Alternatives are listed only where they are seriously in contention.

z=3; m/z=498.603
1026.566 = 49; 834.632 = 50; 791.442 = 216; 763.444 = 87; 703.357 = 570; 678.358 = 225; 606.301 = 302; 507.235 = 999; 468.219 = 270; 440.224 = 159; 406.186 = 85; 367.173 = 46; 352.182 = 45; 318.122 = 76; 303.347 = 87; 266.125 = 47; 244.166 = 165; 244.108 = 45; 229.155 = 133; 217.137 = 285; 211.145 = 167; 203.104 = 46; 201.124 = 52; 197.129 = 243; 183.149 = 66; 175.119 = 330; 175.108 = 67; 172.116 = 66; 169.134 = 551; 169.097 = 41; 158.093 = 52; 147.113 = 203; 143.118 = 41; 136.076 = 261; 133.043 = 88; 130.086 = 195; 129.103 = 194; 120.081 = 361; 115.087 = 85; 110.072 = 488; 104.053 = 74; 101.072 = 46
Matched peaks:
507.235,y4+
703.357,y6+
169.134,int. PV-CO
110.072,immonium H
175.119,y1+
606.301,y5+
468.219,b4+
197.129,int. PV
678.358,b6+
791.442,b7+
211.145,int. PL
440.224,a4+
133.043,immonium C(cam)
763.444,a7+
406.186,y3+
318.122,y2-NH3+
175.108,a2+
183.149,int. PL-CO
158.093,y1-NH3+
201.124,int. VT
266.125,int. QH
367.173,int. TQH
101.072,immonium Q
203.104,b2+
352.182,y6++
Possible peptides:
- TTQHPLIPVTAC[Carbamidomethyl]R	confident, 99%
Modifications: carbamidomethylation on C12 | Chemical formula: C64H108N20O19S | Matched intensity: 70% | Observed mass: 1492.787 Da

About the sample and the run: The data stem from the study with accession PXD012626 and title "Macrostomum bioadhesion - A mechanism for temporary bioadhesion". The sample material stems from Macrostomum lignano. Recorded for this sample: strain: DV1; material: tail tissue; extract: deglycosylated. The digest was prepared with trypsin. Mass spectrometer: Q Exactive. Fragmentation method: HCD.